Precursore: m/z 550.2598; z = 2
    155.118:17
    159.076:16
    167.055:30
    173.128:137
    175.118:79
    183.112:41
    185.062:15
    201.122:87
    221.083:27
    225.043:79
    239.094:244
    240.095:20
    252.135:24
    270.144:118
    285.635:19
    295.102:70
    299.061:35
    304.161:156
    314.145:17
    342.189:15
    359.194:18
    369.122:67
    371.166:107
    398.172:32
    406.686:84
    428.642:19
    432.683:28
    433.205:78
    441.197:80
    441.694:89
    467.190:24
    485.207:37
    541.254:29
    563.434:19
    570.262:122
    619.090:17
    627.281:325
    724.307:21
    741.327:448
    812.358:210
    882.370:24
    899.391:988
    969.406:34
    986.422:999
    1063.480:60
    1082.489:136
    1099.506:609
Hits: {"LSSANGHEER": "secure, 99%"}
Mods: none; Bonds covered: 9 of 9; Protein: RNA-binding protein 39 (RBM39, Q14498); Location: 22-31; Protein's organism: Homo sapiens; Residues the ladder does not order: none
Fragment annotation: {"159.076": "internal SA", "173.128": "a2", "175.118": "y1", "183.112": "b2-H2O", "201.122": "b2", "270.144": "b3-H2O", "304.161": "y2", "314.145": "y5++", "359.194": "b4", "371.166": "y6++", "398.172": "y7-NH3++", "406.686": "y7++", "433.205": "y3", "441.197": "y8-H2O++", "441.694": "y8-NH3++", "485.207": "y9-NH3++", "541.254": "parent-H2O++", "570.262": "y4", "627.281": "y5", "724.307": "y6-NH3", "741.327": "y6", "812.358": "y7", "882.370": "y8-NH3", "899.391": "y8", "969.406": "y9-NH3", "986.422": "y9", "1099.506": "parent"}

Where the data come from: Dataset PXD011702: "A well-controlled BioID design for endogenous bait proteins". The sample comes from Homo sapiens. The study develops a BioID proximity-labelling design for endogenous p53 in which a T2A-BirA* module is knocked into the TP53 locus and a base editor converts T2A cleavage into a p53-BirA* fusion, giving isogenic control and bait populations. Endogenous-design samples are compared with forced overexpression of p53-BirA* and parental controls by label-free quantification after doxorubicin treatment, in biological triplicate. Sample conditions: strain: HCT116; material: cells; treatment: doxorubicin and biotin; dose: doxorubicin 1 µM; biotin 50 µM; time: 24 h; medium: McCoy's 5A with dialyzed FBS; extract: streptavidin enrichment of biotinylated proteins. Digestion enzyme: trypsin. For these measurements the instrument was Q Exactive. Note that fragments of known charge are reported as if singly charged.